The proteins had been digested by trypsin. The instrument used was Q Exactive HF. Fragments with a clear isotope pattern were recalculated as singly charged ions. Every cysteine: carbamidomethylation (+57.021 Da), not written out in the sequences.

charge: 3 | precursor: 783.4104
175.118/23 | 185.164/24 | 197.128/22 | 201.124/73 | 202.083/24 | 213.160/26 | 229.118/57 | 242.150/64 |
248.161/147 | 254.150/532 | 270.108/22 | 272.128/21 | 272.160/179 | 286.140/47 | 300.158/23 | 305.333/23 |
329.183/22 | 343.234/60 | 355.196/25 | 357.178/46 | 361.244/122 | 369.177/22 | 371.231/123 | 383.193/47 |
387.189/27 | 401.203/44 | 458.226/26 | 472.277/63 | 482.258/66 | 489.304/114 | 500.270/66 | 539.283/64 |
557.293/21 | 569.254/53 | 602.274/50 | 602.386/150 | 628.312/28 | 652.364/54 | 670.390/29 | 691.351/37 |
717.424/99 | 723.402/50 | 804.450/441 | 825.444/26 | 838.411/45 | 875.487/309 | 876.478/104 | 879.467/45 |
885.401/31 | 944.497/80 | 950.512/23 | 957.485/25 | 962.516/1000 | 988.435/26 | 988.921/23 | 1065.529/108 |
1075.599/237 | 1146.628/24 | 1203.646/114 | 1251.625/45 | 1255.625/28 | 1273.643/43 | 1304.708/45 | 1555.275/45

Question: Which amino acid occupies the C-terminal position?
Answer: That is lysine (K).

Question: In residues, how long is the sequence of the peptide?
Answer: Residue count: 24.

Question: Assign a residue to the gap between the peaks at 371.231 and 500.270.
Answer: The spacing comes out at 129.039. That corresponds to glutamate (E), residue mass 129.043.

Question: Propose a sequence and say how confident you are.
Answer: GTIVEGLADTSTGAISASDLQLTK [0.99]

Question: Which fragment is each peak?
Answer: int. IV-CO (185.16); int. IS (201.12); int. IV (213.16); int. VE (229.12); int. LQ (242.15); y(2) (248.16); b(3)-H2O (254.15); b(3) (272.16); int. VEG (286.14); int. EGL (300.16); int. GAIS (329.18); y(3)-H2O (343.23); int. DLQ (357.18); y(3) (361.24); b(4) (371.23); int. ASDL (387.19); int. LADT (401.20); y(4)-NH3 (472.28); b(5)-H2O (482.26); y(4) (489.30); b(5) (500.27); b(6)-H2O (539.28); b(6) (557.29); y(5) (602.39); b(7)-H2O (652.36); b(7) (670.39); y(6) (717.42); b(8)-H2O (723.40); y(7) (804.45); y(8) (875.49); y(9)-H2O (944.50); b(10) (957.49); y(9) (962.52); y(10) (1075.60); y(11) (1146.63); y(12) (1203.65); b(14)-H2O (1255.63); b(14) (1273.64); y(13) (1304.71)